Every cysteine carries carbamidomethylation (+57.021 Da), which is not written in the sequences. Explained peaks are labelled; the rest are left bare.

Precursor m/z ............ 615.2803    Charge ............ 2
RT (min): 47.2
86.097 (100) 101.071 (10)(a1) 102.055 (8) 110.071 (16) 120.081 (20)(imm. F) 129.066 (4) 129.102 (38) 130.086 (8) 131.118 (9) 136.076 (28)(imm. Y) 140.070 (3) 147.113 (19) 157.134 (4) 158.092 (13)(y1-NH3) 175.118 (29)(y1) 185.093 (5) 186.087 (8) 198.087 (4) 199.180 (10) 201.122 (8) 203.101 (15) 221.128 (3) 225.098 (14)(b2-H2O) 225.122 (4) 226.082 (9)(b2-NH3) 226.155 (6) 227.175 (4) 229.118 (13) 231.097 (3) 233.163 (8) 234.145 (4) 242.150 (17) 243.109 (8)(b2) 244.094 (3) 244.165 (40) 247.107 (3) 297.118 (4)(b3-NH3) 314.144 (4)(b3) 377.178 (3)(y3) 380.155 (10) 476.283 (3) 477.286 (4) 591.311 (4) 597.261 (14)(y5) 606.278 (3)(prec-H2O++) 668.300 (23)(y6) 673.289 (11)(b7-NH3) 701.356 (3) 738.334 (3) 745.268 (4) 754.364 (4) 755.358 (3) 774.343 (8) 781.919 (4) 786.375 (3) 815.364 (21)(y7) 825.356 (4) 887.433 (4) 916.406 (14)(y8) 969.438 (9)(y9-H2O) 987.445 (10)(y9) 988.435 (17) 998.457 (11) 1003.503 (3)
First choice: QNATFAGYSDR [0.99]
Modified residues: none; Theoretical neutral mass: 1228.5473 Da; Explained intensity: 35%; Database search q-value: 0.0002; Taxon: Mytilus edulis; Observed mass: 1228.546 Da

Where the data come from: The biological material was derived from Mytilus edulis. Recorded for this sample: material: digestive gland mitochondria; extract: phosphoprotein enrichment; treatment: hypoxia-reoxygenation (10 min anoxia, 15 min reoxygenation). Protein cleavage by trypsin. The instrument was Q Exactive.